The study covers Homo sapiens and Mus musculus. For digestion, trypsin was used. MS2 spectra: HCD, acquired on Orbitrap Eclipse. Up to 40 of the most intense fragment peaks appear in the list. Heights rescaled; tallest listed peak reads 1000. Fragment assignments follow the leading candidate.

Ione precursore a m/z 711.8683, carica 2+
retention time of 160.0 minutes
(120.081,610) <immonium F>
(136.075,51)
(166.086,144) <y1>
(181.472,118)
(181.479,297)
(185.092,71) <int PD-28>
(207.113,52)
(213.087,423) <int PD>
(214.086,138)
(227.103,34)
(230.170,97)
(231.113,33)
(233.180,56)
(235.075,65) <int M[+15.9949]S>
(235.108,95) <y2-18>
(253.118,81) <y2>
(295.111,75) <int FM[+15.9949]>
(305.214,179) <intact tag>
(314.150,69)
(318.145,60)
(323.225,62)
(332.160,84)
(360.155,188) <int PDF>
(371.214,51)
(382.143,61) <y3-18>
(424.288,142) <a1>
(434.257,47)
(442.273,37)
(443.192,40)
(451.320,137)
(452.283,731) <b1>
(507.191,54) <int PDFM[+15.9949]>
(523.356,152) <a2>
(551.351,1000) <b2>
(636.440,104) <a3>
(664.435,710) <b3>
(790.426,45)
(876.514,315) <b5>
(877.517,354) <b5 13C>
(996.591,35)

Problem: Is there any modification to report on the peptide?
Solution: Yes, it has a TMTpro tag on the N-terminus and oxidation on M7.

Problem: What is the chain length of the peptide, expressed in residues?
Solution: Residues: 9.

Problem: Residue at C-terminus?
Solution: Phenylalanine (F).

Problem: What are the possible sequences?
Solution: [+304.2071]-FVIPDFM[+15.9949]SF, probability 0.99

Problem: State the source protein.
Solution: Glutaminase kidney isoform, mitochondrial (GLS, O94925, Homo sapiens), residues 219 to 227; it is shared, with other genes numbering 1.